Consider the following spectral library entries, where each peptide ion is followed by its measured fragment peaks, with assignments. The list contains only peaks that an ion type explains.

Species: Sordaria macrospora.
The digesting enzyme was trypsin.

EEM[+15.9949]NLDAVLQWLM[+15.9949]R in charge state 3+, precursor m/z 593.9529
159.092 52 imm. W
175.119 22 y_1
242.150 19 internal LQ
322.154 23 y_2
371.240 25 y_3-CH4SO
388.116 20 b_3-H2O
435.238 32 y_3
502.159 20 b_4-H2O
557.321 88 y_4-CH4SO
615.242 39 b_5-H2O
621.317 100 y_4
685.378 86 y_5-CH4SO
730.275 19 b_6-H2O
731.258 7 b_6-NH3
732.351 8 y_5-NH3
748.277 9 b_6
749.380 79 y_5
798.462 55 y_6-CH4SO
801.305 15 b_7-H2O
802.292 26 b_7-NH3
819.327 29 b_7
862.463 56 y_6
918.382 31 b_8
Probability: 0.99

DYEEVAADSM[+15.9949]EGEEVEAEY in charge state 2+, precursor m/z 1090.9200
173.093 24 internal EA-CO
183.076 17 internal EA-H2O
201.087 55 internal EA
229.118 16 internal EV
241.083 12 internal EE-H2O
251.102 44 a_2
259.093 31 internal EE
279.098 38 b_2
293.114 100 y_2-H2O
300.156 10 internal EVA
311.124 11 y_2
330.129 15 internal EAE
340.151 14 internal EEV-H2O
358.161 20 internal EEV
382.160 9 y_3
408.139 36 b_3
422.158 19 internal YEE
537.182 73 b_4
636.254 43 b_5
707.287 45 b_6
778.321 29 b_7
1571.550 18 b_14
Probability: 0.99